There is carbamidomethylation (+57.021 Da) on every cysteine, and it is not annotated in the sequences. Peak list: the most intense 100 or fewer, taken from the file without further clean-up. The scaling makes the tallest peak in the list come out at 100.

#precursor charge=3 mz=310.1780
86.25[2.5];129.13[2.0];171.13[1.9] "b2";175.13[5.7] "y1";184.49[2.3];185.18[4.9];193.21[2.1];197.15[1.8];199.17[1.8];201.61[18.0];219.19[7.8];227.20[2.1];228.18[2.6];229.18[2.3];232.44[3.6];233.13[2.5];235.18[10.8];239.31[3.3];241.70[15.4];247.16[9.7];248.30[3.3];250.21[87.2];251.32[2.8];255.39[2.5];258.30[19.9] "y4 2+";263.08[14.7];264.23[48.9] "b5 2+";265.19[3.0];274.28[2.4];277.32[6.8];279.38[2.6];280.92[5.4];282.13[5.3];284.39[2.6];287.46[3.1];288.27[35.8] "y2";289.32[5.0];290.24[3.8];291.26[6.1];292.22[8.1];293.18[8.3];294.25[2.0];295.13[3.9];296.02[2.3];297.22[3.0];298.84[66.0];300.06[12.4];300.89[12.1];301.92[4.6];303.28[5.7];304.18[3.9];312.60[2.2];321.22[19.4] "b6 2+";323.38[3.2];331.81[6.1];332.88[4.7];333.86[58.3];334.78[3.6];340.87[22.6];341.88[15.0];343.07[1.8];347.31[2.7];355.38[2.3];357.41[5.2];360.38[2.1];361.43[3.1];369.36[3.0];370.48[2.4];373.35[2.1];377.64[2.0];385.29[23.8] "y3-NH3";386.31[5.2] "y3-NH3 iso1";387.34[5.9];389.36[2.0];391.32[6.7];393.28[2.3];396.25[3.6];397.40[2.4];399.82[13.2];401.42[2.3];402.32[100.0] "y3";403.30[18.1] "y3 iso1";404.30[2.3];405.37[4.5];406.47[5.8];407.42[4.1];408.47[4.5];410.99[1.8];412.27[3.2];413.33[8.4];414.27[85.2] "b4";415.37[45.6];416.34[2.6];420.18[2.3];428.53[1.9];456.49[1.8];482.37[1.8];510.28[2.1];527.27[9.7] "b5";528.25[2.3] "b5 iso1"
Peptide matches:
  IGENINIR, firm, 99%
Chemical formula: C39H69N13O13
Precursor error: -1.7 ppm
Matched intensity: 36%
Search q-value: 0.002
Neutral mass: 927.512 Da
Order not shown by the fragments: I1-G2, E3-N4

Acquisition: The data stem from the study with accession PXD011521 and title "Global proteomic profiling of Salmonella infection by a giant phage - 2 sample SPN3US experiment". The sample was digested using trypsin. Instrument | LTQ Orbitrap Velos. Fragment masses are of low resolution, good to about 0.5 m/z.